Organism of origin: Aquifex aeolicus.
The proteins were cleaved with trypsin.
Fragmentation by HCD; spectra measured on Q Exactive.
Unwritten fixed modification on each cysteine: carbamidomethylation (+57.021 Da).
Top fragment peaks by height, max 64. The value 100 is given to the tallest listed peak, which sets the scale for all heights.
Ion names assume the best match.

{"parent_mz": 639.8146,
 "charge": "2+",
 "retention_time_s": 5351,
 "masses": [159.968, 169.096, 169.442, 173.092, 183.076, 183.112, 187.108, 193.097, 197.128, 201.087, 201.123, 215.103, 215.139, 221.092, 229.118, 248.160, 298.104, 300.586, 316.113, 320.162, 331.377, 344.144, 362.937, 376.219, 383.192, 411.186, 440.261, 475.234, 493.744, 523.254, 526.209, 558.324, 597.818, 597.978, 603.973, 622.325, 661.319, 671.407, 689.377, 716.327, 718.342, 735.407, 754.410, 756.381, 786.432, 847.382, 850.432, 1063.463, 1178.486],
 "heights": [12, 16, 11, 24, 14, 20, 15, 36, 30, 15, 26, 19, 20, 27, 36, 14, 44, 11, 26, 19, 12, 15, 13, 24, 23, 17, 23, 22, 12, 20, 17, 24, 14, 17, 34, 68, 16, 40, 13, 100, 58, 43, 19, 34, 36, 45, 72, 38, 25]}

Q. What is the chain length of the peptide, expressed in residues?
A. Residue count: 12.

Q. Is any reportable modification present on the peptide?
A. Yes. On the peptide: oxidation on M8.

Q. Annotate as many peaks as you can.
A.
- 248.160: y2 +TK
- 376.219: y4 +AG
- 523.254: y5 +M[Oxidation]
- 622.325: y6 +V
- 735.407: y7 +I
- 850.432: y8 +D
- 201.087: b2 +EA
- 316.113: b3 +D
- 756.381: b7
- 558.324: y6-CH4SO
- 671.407: y7-CH4SO
- 786.432: y8-CH4SO
- 183.076: b2-H2O
- 298.104: b3-H2O
- 411.186: b4-H2O
- 526.209: b5-H2O
- 173.092: a2
- 344.144: internal DLD

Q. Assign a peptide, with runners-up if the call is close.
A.
  EADLDIVM[Oxidation]AGTK | very high
Probable second peptide in the scan: VDSEEGWWNR [z=2] - b2 215.103, y4 661.319, y5 718.342, y6 847.382, y8 1063.463, y9 1178.486